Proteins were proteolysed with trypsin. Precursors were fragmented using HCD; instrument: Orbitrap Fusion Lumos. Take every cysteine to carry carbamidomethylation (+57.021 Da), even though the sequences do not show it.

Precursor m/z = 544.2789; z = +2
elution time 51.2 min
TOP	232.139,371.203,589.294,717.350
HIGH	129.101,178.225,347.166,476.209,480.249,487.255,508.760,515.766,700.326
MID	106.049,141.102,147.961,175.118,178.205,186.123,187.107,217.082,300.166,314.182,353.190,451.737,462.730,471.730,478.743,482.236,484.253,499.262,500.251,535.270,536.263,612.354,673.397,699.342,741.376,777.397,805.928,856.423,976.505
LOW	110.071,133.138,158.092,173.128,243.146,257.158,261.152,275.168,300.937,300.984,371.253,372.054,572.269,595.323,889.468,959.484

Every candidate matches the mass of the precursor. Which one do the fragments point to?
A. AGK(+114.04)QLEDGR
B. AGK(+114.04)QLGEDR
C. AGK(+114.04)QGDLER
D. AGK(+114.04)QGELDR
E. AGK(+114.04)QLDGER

A, which is AGK(+114.04)QLEDGR. Counting the matched b and y ions gives 14 for A, 10 for B, 8 for C, 8 for D and 10 for E.

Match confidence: firm
Marked peaks:
| m/z | ion |
|---|---|
| 158.092 | y1-NH3+ |
| 175.118 | y1+ |
| 232.139 | y2+ |
| 300.166 | internal GK(+114.04) |
| 347.166 | y3+ |
| 353.190 | b3-H2O+ |
| 371.203 | b3+ |
| 471.730 | y7-NH3++ |
| 476.209 | y4+ |
| 480.249 | y7++ |
| 482.236 | b4-NH3+ |
| 499.262 | b4+ |
| 500.251 | y8-NH3++ |
| 508.760 | y8++ |
| 535.270 | precursor-H2O++ |
| 572.269 | y5-NH3+ |
| 589.294 | y5+ |
| 595.323 | b5-NH3+ |
| 612.354 | b5+ |
| 699.342 | y6-H2O+ |
| 700.326 | y6-NH3+ |
| 717.350 | y6+ |
| 741.376 | b6+ |
| 856.423 | b7+ |
| 959.484 | y7+ |